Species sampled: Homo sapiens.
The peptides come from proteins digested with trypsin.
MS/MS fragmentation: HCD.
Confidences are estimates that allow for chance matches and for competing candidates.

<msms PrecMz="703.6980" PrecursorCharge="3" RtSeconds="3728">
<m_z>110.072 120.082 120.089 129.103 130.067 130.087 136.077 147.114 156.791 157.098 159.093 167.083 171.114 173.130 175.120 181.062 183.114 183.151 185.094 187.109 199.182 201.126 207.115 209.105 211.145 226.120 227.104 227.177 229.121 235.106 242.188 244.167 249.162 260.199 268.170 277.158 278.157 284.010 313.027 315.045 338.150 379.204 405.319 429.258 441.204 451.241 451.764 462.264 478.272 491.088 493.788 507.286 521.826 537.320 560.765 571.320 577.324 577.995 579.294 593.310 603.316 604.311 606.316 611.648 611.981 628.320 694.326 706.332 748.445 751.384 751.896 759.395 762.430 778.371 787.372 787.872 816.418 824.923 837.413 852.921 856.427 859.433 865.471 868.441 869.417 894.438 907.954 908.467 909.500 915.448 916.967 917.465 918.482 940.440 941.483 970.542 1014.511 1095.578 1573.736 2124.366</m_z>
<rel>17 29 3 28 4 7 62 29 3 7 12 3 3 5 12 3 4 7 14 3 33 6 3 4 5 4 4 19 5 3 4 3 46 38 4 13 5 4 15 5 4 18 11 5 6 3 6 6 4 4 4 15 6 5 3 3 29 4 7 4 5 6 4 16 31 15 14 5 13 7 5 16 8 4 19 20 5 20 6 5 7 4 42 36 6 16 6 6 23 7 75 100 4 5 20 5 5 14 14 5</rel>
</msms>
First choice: IIAHELAHQWFGNLVTMK at M+1 (strong)
Mods: none
Calculated monoisotopic mass: 2107.1037 Da
Bond coverage: 11 of 17
Protein match: Leucyl-cystinyl aminopeptidase (LNPEP, Q9UIQ6)
Protein positions: 461-478
Residues the ladder does not order: H4-A7, H8-Q9, G12-N13
Fragment matches: y1 at 147.114, y2 at 278.157, y3 at 379.204, y4 at 478.272, y7 at 762.430, y8 at 909.500, y9 at 1095.578, y15^3 at 604.311, y16^2 at 941.483, b2 at 227.177, b7 at 748.445, b9^2 at 507.286, b13^2 at 759.395, b15^2 at 865.471, y1-H2O at 129.103, y1-NH3 at 130.087, y10-H2O^2 at 603.316, a2 at 199.182, internal-AHE at 338.150, H immonium at 110.072, F immonium at 120.082, W immonium at 159.093